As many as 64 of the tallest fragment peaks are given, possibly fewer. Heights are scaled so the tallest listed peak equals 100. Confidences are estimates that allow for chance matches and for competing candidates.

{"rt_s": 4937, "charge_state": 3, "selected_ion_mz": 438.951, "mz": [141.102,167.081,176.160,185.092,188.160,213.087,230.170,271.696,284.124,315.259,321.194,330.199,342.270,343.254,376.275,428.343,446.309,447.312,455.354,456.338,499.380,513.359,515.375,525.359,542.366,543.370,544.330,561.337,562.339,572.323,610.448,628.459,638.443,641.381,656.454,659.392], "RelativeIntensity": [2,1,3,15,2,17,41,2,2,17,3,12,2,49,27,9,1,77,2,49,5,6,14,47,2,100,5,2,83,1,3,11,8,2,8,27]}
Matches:
1) [+229.1629]-LISIPDAK[+229.1629] | 50%
2) [+229.1629]-LISLPDAK[+229.1629] | 50%
Measured neutral mass: 1313.831 Da
Annotation for the leading candidate: 376.275: y1, 447.312: y2, 562.339: y3, 659.392: y4, 330.199: y4++, 343.254: b1, 456.338: b2, 543.370: b3, 656.454: b4, 544.330: y3-H2O, 641.381: y4-H2O, 321.194: y4-H2O++, 525.359: b3-H2O, 638.443: b4-H2O, 315.259: a1, 428.343: a2, 515.375: a3, 628.459: a4, 185.092: int. PD-CO, 213.087: int. PD, 284.124: int. PDA, 230.170: whole tag

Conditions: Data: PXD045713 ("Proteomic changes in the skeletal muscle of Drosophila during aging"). This one is from Drosophila melanogaster. Conditions of this sample: run type: fraction series; strain: w1118; material: thorax (skeletal muscle), male; mixed conditions: age 1 week and 8 weeks; fraction: 6. The protease here was trypsin. Instrument = Orbitrap Fusion; fragmentation = HCD.